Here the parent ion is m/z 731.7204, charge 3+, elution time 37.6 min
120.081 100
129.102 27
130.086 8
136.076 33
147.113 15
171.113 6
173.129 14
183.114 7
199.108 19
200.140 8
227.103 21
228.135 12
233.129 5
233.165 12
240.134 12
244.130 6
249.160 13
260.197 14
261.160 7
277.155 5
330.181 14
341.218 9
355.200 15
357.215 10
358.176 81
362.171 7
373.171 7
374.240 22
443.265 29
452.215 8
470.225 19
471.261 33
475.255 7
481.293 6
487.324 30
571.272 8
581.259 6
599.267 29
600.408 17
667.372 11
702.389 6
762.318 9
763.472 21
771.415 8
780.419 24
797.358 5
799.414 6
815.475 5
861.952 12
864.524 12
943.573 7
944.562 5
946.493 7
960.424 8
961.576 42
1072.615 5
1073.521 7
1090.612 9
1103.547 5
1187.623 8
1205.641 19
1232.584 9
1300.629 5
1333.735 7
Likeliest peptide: (pyro)-QVFLYPEKDEPTYILNIK, very strong
Molecular formula: C105H157N21O30
Theoretical neutral mass: 2192.1405 Da
Bond coverage: 14 of 17
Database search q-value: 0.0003
Taxon: Homo sapiens
Precursor neutral mass: 2192.139 Da
Stretches of unproven order: Q1-F3, P6-E7
Fragment assignments: 120.081 imm F | 129.102 y1-18 | 130.086 y1-17 | 136.076 imm Y | 147.113 y1 | 171.113 internal-PT-28 | 183.114 a2 | 199.108 internal-PT | 200.140 internal-LN-28 | 227.103 internal-PE | 228.135 internal-LN | 233.165 internal-FL-28 | 244.130 internal-KD | 249.160 internal-LY-28 | 260.197 y2 | 261.160 internal-FL | 277.155 internal-LY | 330.181 a3 | 341.218 internal-ILN | 355.200 internal-PEK | 357.215 y3-17 | 358.176 b3 | 362.171 internal-PTY | 373.171 internal-EKD | 374.240 y3 | 443.265 a4 | 470.225 internal-PEKD | 471.261 b4 | 475.255 internal-PTYI | 481.293 y8^2 | 487.324 y4 | 599.267 internal-PEKDE | 600.408 y5 | 667.372 y11^2 | 763.472 y6 | 771.415 y13-18^2 | 780.419 y13^2 | 861.952 y14^2 | 864.524 y7 | 961.576 y8 | 1090.612 y9 | 1103.547 b9 | 1187.623 y10-18 | 1205.641 y10 | 1232.584 b10 | 1333.735 y11

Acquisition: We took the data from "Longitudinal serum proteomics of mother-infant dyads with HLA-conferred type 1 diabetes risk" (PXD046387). Taxonomy: Homo sapiens. The sample: material: serum; clinical group: HLA-conferred type 1 diabetes risk. The protease here was trypsin. MS/MS on Q Exactive HF, fragmentation by HCD.